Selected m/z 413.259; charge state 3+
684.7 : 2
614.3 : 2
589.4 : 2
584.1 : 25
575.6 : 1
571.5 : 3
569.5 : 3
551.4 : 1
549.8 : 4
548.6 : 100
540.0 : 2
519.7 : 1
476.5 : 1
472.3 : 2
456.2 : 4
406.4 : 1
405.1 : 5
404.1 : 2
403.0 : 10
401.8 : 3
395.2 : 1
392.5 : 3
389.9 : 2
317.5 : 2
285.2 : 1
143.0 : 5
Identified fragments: 143.0 b2+, 548.6 y10++, 569.5 y5+, 584.1 y11++
Proposed peptide: AAGQVNKPVLLK [firm, 99%]
Mods: none
Matched intensity: 71%
Cleavages seen: 3 of 11
Source protein: 3-deoxy-7-phosphoheptulonate synthase/chorismate mutase (HNR31_000589, A0A7V9Z4D2)
Position in protein: 220-231
Measured neutral mass: 1236.755 Da

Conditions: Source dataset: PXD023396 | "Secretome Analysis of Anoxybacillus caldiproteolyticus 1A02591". The sample analysed here came from Thermaerobacillus caldiproteolyticus. Conditions of this sample: strain: 1A02591; material: culture supernatant (secretome); medium: casein medium (0.3% casein, 0.2% yeast extract, artificial seawater, pH 7.5); time: 12 h growth at 55°C; extract: TCA/acetone precipitated proteins, trypsin digest; genome: JAEILW000000000. Proteolytic enzyme: trypsin. Acquisition: CID on LTQ Orbitrap Elite. The fragment scans are low resolution (about ±0.5 m/z).